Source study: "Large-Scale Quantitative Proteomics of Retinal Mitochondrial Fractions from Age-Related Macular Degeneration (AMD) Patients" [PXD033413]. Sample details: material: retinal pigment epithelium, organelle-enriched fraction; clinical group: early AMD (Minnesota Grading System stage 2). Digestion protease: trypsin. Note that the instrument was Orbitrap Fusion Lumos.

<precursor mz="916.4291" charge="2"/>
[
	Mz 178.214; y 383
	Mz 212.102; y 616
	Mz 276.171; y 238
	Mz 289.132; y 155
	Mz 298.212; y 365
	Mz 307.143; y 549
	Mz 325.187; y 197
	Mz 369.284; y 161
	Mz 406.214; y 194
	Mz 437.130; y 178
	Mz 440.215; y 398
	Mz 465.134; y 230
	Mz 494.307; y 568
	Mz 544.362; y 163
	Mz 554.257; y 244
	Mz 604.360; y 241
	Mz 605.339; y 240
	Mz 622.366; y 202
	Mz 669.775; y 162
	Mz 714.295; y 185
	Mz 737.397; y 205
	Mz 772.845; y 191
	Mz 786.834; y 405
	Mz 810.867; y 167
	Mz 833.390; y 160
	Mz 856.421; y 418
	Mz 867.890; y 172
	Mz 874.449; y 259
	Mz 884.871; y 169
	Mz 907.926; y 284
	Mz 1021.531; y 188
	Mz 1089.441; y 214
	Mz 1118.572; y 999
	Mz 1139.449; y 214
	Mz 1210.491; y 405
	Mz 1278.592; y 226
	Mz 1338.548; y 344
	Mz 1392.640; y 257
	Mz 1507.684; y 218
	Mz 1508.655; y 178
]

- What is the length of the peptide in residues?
  It has 15 residues.

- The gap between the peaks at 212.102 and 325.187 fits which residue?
  It works out to 113.085, which fits leucine or isoleucine (L/I) (residue mass 113.084).

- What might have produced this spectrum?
  PNLDNC[Carbamidomethyl]PFHDQPHLK (secure, 99%)

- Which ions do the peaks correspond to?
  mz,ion
1118.572,y9
212.102,b2
494.307,y4
786.834,b13++
1210.491,b10
440.215,b4
1338.548,b11
907.926,precursor-NH3++
874.449,y7
1392.640,y11
554.257,b5
605.339,y5-NH3
1278.592,y10
1507.684,y12
737.397,y6
622.366,y5
325.187,b3
1021.531,y8
714.295,b6
867.890,y14++
810.867,y13++
669.775,b11++

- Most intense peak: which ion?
  The peak at m/z 1118.572 is the ion y9, which here means the last 9 residues (PFHDQPHLK), charge 1+.